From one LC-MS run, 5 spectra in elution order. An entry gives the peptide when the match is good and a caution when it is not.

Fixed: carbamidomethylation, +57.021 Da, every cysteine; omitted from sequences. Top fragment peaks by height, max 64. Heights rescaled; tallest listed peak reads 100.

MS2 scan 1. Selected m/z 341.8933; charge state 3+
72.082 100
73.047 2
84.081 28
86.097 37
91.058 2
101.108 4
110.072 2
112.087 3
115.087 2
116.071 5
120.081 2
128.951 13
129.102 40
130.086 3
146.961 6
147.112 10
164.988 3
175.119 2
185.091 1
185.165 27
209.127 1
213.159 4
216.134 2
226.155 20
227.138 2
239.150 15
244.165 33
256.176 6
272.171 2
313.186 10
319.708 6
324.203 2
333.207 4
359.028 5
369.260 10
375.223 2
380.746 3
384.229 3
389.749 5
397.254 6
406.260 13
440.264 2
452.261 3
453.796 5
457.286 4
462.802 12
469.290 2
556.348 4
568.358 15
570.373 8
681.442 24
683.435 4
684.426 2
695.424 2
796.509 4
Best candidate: VLVRPSKPK - 98%
Theoretical neutral mass: 1022.6600 Da
Measured neutral mass: 1022.658 Da
Order not fixed by the main ion series: V3-R4, P5-K7
Assigned peaks:
147.112: y1
244.165: y2
556.348: y5
406.260: y7++
462.802: y8++
213.159: b2
129.102: y1-H2O
130.086: y1-NH3
227.138: y2-NH3
695.424: y6-NH3
397.254: y7-H2O++
453.796: y8-H2O++
226.155: b4-NH3++
185.165: a2
185.091: int(PS)
216.134: int(SK)
256.176: int(VR)
313.186: int(PSK)
369.260: int(LVR)
440.264: int(VRPS)
469.290: int(RPSK)
72.082: imm. V
84.081: imm. K-NH3
86.097: imm. L/I
101.108: imm. K
112.087: imm. R-NH3

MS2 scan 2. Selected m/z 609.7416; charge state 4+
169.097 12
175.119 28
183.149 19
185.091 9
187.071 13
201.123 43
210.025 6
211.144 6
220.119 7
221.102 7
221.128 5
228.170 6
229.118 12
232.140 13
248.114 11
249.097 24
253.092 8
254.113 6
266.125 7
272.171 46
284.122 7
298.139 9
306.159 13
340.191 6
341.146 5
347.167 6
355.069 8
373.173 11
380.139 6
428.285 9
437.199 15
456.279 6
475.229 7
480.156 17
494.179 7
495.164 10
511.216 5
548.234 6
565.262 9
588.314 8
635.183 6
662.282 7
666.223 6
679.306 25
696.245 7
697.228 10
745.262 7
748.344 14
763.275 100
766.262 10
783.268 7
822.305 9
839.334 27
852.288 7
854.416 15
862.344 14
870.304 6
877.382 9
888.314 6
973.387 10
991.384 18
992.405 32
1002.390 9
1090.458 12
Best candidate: QHMDSDSSPSSSSTYCNQMMR - 90%
Theoretical neutral mass: 2434.9246 Da
Measured neutral mass: 2434.937 Da
Order not fixed by the main ion series: Q1-H2, M3-S8, P9-T14
Assigned peaks:
175.119: y1
306.159: y2
437.199: y3
565.262: y4
679.306: y5
839.334: y6
1002.390: y7
266.125: b2
888.314: b8
548.234: y4-NH3
662.282: y5-NH3
822.305: y6-NH3
248.114: b2-H2O
249.097: b2-NH3
380.139: b3-NH3
494.179: b4-H2O
495.164: b4-NH3
696.245: b6-H2O
697.228: b6-NH3
783.268: b7-H2O
870.304: b8-H2O

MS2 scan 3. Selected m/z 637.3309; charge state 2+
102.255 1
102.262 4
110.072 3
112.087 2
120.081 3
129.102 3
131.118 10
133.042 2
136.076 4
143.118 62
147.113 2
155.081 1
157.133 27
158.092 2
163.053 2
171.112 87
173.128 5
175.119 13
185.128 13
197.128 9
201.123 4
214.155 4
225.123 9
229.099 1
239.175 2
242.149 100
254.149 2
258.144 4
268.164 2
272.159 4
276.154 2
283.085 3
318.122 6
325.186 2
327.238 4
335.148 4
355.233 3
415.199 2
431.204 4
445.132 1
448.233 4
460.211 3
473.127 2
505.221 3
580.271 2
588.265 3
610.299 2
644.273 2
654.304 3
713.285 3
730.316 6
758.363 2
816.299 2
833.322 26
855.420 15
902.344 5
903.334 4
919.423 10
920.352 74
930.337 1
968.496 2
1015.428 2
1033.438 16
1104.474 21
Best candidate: IQIPGIM[Oxidation]NDEK - 95%
Theoretical neutral mass: 1272.6384 Da
Measured neutral mass: 1272.647 Da
Order not fixed by the main ion series: I1-Q2, P4-M7, N8-D9
Assigned peaks:
147.113: y1
276.154: y2
505.221: y4
919.423: y8
460.211: y8++
242.149: b2
355.233: b3
129.102: y1-H2O
258.144: y2-H2O
588.265: y5-CH4SO
318.122: y5-NH3++
758.363: y7-CH4SO
855.420: y8-CH4SO
968.496: y9-CH4SO
225.123: b2-NH3
214.155: a2
327.238: a3
268.164: int(IPG)
415.199: int(PGIM[Oxidation])
644.273: int(PGIM[Oxidation]ND)

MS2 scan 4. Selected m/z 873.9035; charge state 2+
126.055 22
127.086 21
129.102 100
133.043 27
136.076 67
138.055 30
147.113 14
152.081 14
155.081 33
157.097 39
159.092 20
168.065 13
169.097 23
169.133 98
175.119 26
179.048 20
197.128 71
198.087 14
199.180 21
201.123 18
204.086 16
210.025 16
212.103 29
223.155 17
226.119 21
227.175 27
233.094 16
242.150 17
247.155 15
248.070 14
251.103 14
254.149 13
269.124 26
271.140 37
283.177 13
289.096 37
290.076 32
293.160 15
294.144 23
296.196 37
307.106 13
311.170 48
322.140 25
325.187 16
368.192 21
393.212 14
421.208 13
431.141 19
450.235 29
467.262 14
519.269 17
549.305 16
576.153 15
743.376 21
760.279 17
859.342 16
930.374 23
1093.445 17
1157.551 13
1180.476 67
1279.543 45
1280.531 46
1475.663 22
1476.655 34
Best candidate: none found
Measured neutral mass: 1745.792 Da

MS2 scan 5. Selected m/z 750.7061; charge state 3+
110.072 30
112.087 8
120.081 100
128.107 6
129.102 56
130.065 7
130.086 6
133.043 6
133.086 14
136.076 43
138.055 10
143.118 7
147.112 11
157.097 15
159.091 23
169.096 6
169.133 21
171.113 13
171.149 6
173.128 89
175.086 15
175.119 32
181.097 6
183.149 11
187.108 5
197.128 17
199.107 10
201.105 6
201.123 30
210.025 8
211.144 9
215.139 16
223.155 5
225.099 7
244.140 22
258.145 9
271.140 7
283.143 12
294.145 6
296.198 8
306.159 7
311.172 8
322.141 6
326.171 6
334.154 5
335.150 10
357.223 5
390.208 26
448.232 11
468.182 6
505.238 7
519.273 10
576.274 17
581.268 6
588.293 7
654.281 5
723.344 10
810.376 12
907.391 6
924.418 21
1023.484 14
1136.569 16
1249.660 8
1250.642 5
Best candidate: SLFWENSHLLVNSFADNTR - 99%
Theoretical neutral mass: 2249.0865 Da
Measured neutral mass: 2249.096 Da
Order not fixed by the main ion series: S1-L2, F3-H8, N17-T18
Assigned peaks:
175.119: y1
390.208: y3
505.238: y4
576.274: y5
723.344: y6
810.376: y7
924.418: y8
1023.484: y9
1136.569: y10
1249.660: y11
201.123: b2
907.391: y8-NH3
173.128: a2
225.099: int(SH)
306.159: int(FW-CO)
334.154: int(FW)
468.182: int(ENSH)
110.072: imm. H
112.087: imm. R-NH3
120.081: imm. F
159.091: imm. W

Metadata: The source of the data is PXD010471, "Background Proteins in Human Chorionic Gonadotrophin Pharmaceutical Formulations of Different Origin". Species sampled: Homo sapiens. Digestion enzyme: trypsin. Tandem mass spectra were obtained on Q Exactive by means of HCD fragmentation.